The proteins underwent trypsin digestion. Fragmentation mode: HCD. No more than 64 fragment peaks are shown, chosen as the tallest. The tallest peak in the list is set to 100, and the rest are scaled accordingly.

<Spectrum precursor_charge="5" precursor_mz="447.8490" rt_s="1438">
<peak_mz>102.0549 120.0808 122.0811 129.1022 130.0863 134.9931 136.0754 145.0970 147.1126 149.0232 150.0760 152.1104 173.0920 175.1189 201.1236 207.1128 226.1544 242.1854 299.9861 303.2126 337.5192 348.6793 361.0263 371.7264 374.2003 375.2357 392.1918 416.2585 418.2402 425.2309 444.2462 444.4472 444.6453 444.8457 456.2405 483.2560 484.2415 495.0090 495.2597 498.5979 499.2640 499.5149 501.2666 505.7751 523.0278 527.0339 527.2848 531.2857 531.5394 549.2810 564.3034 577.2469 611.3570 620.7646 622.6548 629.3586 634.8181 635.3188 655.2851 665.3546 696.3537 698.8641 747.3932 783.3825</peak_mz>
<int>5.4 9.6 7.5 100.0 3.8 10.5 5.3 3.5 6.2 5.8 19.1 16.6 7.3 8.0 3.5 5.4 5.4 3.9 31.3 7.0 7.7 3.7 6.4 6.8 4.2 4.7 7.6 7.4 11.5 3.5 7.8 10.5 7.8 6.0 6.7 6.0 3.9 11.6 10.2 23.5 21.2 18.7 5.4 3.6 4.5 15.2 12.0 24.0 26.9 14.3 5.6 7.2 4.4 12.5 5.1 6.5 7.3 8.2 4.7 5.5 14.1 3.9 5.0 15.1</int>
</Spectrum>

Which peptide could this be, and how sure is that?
{"IKKDKEPKEEVKSFMDRK": "99%"}

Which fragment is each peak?
102.0549: Imm-E
120.0808: Imm-F
129.1022: y1-H2O+
130.0863: y1-NH3+
147.1126: y1+
152.1104: y2++
242.1854: b2+
303.2126: y2+
337.5192: y8+++
348.6793: y5++
371.7264: b6++
392.1918: y6++
418.2402: y3+
425.2309: y17^5
444.2462: p-H2O^5
444.4472: p-NH3^5
444.6453: p-NH3^5 isotope
444.8457: p-NH3^5 2nd isotope
456.2405: y7++
484.2415: internal-EPKE
498.5979: y12+++
501.2666: internal-KDKE
505.7751: y8++
549.2810: y4+
622.6548: y15+++
634.8181: y10++
635.3188: y10++ isotope
665.3546: y16+++
696.3537: y5+
698.8641: y11++
747.3932: y12++
783.3825: y6+